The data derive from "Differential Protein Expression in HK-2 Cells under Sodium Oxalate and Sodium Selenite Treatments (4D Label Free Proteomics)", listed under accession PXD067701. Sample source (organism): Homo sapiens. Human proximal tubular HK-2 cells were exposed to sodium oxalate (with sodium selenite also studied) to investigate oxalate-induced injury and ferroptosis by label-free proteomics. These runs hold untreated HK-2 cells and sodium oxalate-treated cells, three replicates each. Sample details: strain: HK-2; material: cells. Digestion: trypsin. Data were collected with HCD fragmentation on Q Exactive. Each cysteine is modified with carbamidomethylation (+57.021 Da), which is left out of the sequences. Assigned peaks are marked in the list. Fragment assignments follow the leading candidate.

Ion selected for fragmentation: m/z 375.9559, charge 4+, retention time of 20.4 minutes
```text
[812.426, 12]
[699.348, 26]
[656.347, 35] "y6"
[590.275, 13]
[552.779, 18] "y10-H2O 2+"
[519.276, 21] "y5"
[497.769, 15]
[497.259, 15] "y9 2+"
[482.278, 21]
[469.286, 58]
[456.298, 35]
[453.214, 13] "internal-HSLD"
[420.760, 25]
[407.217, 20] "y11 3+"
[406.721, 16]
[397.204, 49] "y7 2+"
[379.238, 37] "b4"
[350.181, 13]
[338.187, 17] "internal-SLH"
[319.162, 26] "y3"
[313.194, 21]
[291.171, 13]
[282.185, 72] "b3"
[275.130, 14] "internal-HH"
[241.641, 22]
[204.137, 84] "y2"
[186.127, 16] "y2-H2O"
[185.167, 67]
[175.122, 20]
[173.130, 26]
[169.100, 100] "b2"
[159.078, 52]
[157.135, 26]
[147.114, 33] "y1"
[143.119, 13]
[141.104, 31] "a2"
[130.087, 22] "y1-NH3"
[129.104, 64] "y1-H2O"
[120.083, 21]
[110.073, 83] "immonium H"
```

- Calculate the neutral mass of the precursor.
  A neutral mass of 1499.794 Da follows from (m/z − 1.00728) × 4.

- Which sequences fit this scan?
  PALPESLHHSLDGK (0.99)

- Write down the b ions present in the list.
  b2, b3 and b4.

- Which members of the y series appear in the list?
  y1, y2, y3, y5, y6, y7, y9 and y11.

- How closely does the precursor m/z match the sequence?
  Theory gives m/z 375.9506; the error is then +14.1 ppm.

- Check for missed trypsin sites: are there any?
  No site was missed.